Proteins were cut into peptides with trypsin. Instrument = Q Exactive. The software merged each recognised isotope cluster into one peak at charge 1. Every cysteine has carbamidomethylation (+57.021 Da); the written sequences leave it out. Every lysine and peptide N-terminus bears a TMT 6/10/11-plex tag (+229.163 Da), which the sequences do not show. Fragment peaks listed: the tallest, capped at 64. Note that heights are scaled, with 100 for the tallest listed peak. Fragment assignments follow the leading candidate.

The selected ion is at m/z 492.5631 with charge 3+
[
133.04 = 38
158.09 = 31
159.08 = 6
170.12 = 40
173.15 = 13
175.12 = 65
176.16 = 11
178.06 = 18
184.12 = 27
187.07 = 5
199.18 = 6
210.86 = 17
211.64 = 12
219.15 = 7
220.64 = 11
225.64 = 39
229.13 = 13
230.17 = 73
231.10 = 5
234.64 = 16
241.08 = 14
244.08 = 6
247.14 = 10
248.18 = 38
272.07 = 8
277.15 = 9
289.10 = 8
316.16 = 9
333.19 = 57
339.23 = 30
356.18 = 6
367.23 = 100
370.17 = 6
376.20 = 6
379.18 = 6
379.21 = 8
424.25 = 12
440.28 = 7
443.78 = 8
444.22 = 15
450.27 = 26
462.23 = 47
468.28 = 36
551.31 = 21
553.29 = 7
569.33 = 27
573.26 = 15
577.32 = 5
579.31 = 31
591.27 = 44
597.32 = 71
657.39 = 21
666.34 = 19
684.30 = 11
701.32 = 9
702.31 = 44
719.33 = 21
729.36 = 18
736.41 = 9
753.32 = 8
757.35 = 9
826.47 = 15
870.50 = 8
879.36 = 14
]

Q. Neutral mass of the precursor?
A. 1474.667 Da, calculated as (m/z − 1.00728) × 3.

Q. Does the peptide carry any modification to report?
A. None to report.

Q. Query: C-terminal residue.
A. Arginine, symbol R.

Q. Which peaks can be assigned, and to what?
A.
175.12,y1
333.19,y3
462.23,y4
591.27,y5
719.33,y6
879.36,y7
367.23,b1
184.12,b1²⁺
468.28,b2
234.64,b2²⁺
597.32,b3
757.35,b4
379.18,b4²⁺
158.09,y1-NH3
316.16,y3-NH3
444.22,y4-H2O
573.26,y5-H2O
701.32,y6-H2O
702.31,y6-NH3
450.27,b2-H2O
225.64,b2-H2O²⁺
579.31,b3-H2O
370.17,b4-H2O²⁺
339.23,a1
440.28,a2
569.33,a3
729.36,a4
159.08,GT internal
187.07,EG internal
231.10,TE internal
289.10,CQ internal
133.04,imm. C(cam)
230.17,intact tag

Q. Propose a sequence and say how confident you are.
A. HTECQEEGTR
Confidence in the match: high

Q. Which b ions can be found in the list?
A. b1, b2, b3 and b4.